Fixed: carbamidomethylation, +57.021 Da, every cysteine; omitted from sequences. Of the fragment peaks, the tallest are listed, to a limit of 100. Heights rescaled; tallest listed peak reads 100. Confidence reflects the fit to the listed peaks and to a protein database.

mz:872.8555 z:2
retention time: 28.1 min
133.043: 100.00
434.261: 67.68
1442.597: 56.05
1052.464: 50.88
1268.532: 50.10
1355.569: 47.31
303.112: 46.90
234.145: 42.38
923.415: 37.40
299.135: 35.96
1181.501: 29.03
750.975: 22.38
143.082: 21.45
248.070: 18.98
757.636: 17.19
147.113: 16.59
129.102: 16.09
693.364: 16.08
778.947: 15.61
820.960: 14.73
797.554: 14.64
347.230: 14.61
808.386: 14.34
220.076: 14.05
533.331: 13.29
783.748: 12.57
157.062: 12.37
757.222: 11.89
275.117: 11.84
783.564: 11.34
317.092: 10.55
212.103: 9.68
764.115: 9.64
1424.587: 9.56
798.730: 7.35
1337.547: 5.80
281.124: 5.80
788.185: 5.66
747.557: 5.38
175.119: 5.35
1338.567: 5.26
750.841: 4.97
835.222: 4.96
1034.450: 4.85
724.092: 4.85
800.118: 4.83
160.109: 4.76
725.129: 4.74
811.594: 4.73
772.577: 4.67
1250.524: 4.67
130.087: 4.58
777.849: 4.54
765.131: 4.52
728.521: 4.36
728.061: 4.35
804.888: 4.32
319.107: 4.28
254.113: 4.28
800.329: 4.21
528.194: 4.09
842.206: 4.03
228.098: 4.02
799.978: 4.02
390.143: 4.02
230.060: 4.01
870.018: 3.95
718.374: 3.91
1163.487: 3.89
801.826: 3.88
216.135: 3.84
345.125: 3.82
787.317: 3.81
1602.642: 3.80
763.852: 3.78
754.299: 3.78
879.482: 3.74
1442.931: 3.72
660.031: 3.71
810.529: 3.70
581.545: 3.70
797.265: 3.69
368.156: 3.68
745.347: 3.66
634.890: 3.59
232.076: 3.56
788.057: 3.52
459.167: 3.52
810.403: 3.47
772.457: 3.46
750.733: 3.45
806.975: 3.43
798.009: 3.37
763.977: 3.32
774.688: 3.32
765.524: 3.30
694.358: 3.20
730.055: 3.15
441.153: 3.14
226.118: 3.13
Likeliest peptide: AACSSSEEDDCVSLSK
Probability: 0.99
Modifications: only the fixed ones; Chemical formula: C66H109N19O32S2; Calculated mass: 1743.6927 Da; Bond coverage: 14 of 15; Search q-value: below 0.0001; Protein: Mitochondrial fission regulator 1-like (MTFR1L, Q9H019); Species: Homo sapiens; Residues whose order the peaks leave open: none
Fragment matches: 147.113 -> y1; 234.145 -> y2; 347.230 -> y3; 434.261 -> y4; 533.331 -> y5; 693.364 -> y6; 808.386 -> y7; 923.415 -> y8; 1052.464 -> y9; 1181.501 -> y10; 1268.532 -> y11; 1355.569 -> y12; 1442.597 -> y13; 1602.642 -> y14; 801.826 -> y14²⁺; 143.082 -> b2; 303.112 -> b3; 390.143 -> b4; 129.102 -> y1-H2O; 130.087 -> y1-NH3; 216.135 -> y2-H2O; 1034.450 -> y9-H2O; 1163.487 -> y10-H2O; 1250.524 -> y11-H2O; 1337.547 -> y12-H2O; 1424.587 -> y13-H2O; 459.167 -> b5-H2O; 275.117 -> a3; 220.076 -> CS-CO internal; 230.060 -> CS-H2O internal; 232.076 -> AC internal; 248.070 -> CS internal; 319.107 -> ACS internal; 133.043 -> immonium C(cam)

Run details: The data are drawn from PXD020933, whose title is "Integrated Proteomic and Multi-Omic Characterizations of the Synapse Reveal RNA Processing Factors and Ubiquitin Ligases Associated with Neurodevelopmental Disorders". Species in the dataset: Homo sapiens and Mus musculus. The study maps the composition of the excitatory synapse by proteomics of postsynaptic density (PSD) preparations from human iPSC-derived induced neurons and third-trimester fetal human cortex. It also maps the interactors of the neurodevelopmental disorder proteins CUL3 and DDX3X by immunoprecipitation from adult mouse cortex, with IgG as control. Digested with trypsin. For these measurements the instrument was Q Exactive and fragmentation was done by HCD.